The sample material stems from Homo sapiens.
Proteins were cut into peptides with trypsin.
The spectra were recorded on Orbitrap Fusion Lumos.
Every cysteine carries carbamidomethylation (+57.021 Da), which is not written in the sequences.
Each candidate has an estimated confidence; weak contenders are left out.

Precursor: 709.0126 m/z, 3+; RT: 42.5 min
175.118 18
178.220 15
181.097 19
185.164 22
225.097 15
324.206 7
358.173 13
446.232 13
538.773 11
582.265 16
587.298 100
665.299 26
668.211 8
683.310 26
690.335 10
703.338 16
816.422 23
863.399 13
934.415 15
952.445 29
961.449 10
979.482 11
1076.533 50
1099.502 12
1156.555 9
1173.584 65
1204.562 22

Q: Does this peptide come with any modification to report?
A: Modifications to report: none.

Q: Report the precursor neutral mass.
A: 2124.016 Da, where the mass equals 3 times (m/z − 1.00728).

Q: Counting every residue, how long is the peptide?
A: Length: 20 residues.

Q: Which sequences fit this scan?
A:
- SHSGNVTPTAPPYLQESSPR - 0.99

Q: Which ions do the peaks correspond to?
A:
- y1, 175.118
- b2, 225.097
- int(PPY), 358.173
- y4, 446.232
- y9++, 538.773
- b6, 582.265
- y10++, 587.298
- b7-H2O, 665.299
- b7, 683.310
- y6, 703.338
- y7, 816.422
- b9-H2O, 863.399
- b10, 952.445
- y8, 979.482
- y9, 1076.533
- y10-NH3, 1156.555
- y10, 1173.584

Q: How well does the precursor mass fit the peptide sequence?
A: Calculated m/z: 709.0151; error: -3.6 ppm.

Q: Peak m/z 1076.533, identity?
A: m/z 1076.533 corresponds to y9, i.e. the last 9 residues (PYLQESSPR), charge 1+.